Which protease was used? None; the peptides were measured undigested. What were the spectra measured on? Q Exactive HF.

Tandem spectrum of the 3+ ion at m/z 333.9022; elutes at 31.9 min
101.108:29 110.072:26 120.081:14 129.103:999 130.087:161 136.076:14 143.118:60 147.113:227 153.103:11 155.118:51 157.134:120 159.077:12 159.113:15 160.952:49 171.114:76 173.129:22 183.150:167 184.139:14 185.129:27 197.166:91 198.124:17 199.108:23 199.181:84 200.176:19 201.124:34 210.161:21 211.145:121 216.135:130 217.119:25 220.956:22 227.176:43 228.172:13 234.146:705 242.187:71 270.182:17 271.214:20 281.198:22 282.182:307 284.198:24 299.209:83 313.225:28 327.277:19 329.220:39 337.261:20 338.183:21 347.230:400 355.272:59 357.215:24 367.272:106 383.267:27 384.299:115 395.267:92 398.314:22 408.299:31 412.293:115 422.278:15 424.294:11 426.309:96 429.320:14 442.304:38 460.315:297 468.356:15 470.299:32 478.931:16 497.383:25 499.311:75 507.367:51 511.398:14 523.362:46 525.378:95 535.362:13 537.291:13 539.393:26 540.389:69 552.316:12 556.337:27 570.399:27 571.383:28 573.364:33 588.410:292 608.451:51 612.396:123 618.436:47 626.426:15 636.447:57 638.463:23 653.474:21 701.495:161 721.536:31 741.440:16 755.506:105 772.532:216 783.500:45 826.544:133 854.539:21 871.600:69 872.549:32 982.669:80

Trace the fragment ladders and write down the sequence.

Since the precursor at m/z 333.9022 has charge 3+, its neutral mass is 998.685 Da.

y series, reading in from the C-terminus, initial value water plus a proton (19.018):
y1 147.113: +128.095 = K
y2 234.146: +87.033 = S
y3 347.230: +113.084 = L/I
y4 460.315: +113.085 = L/I
y5 588.410: +128.095 = K
y6 701.495: +113.085 = L/I
y7 772.532: +71.037 = A
y8 871.600: +99.068 = V
MH+ - last y ion: 128.09 = K

Start at 1.007 (a proton) and follow the b series from the N-terminus:
b2 228.172: +227.165 = a gap (could be K + V, in either order)
b3 299.209: +71.037 = A
b4 412.293: +113.084 = L/I
b5 540.389: +128.096 = K
b6 653.474: +113.085 = L/I
Delta mass, final b ion to full peptide (MH+ minus water): 328.21 = a gap that this step does not resolve

For the matched peptide, KVAIKIISK, the calculated mass is 998.685 Da. The masses do not tell L from I, so that choice is not read from the ladders.

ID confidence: 0.99
Annotation: 101.11 (a1) | 129.10 (y1-H2O) | 130.09 (y1-NH3) | 143.12 (int. VA-CO) | 147.11 (y1) | 157.13 (int. AI-CO) | 171.11 (int. VA) | 173.13 (int. IS-CO) | 185.13 (int. AI) | 199.18 (int. II-CO) | 200.18 (a2) | 201.12 (int. IS) | 210.16 (b2-H2O) | 211.15 (b2-NH3) | 216.14 (y2-H2O) | 217.12 (y2-NH3) | 227.18 (int. II) | 228.17 (b2) | 234.15 (y2) | 242.19 (int. IK) | 271.21 (a3) | 281.20 (b3-H2O) | 282.18 (b3-NH3) | 284.20 (int. VAI) | 299.21 (b3) | 313.23 (int. AIK) | 329.22 (y3-H2O) | 347.23 (y3) | 355.27 (int. IKI) | 384.30 (a4) | 395.27 (b4-NH3) | 412.29 (b4) | 426.31 (int. AIKI) | 442.30 (y4-H2O) | 460.32 (y4) | 468.36 (int. IKII) | 523.36 (b5-NH3) | 540.39 (b5) | 570.40 (y5-H2O) | 571.38 (y5-NH3) | 588.41 (y5) | 636.45 (b6-NH3) | 653.47 (b6) | 701.50 (y6) | 755.51 (y7-NH3) | 772.53 (y7) | 871.60 (y8)